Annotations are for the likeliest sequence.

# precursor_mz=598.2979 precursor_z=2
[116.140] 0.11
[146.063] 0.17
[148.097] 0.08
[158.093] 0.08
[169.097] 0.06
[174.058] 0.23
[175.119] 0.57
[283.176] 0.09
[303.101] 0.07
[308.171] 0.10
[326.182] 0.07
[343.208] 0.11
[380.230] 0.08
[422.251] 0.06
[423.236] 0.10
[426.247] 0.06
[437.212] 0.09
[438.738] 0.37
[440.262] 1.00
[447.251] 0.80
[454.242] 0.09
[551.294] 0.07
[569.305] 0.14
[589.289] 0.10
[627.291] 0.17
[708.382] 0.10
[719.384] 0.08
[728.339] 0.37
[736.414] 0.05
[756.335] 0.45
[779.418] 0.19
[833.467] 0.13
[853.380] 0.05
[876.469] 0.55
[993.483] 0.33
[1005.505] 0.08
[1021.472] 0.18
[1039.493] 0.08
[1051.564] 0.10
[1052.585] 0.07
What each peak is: 175.119 -> y1; 343.208 -> y3; 440.262 -> y4; 569.305 -> y5; 447.251 -> y8++; 174.058 -> b1; 303.101 -> b2; 627.291 -> b5; 756.335 -> b6; 853.380 -> b7; 1021.472 -> b9; 158.093 -> y1-NH3; 326.182 -> y3-NH3; 422.251 -> y4-H2O; 423.236 -> y4-NH3; 551.294 -> y5-H2O; 708.382 -> y6-NH3; 779.418 -> y7-NH3; 876.469 -> y8-NH3; 438.738 -> y8-NH3++; 1005.505 -> y9-NH3; 146.063 -> a1; 728.339 -> a6; 993.483 -> a9; 589.289 -> p-H2O++; 169.097 -> int(PA); 454.242 -> int(EPAR)
Peptide: [Acetyl]-MEPAREPPAR (prob. 0.99)
Elemental formula: C50H82N16O16S
Error: -0.2 ppm
Cleavages seen: 6 of 9
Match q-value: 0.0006
Protein: C-type lectin domain family 2 member L (Clec2l, P0C7M9)
Position in protein: 1-10
Stretches of unproven order: P3-R5, P8-A9

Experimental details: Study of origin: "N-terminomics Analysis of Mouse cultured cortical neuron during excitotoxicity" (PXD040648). The biological source of the sample is Mus musculus. The study asks which neuronal proteins are proteolytically processed during glutamate-induced excitotoxicity, using N-terminomics (TAILS) on cultured mouse cortical neurons. Untreated neurons and neurons treated with 100 µM glutamate, with or without 20 µM calpeptin, for 30 or 240 min were differentially dimethyl-labelled and combined 1:1, in three biological replicates. These runs appear to be fractions of a calpeptin plus glutamate, 240 min, replicate 3 mix. Sample details: strain: C57BL/6; material: primary cortical neurons (embryonic, 7 days in vitro); medium: neurobasal medium with B27; extract: N-terminal peptide enrichment (TAILS); fraction: fraction 1. Protease: trypsin. Recorded with HCD fragmentation (instrument: LTQ Orbitrap).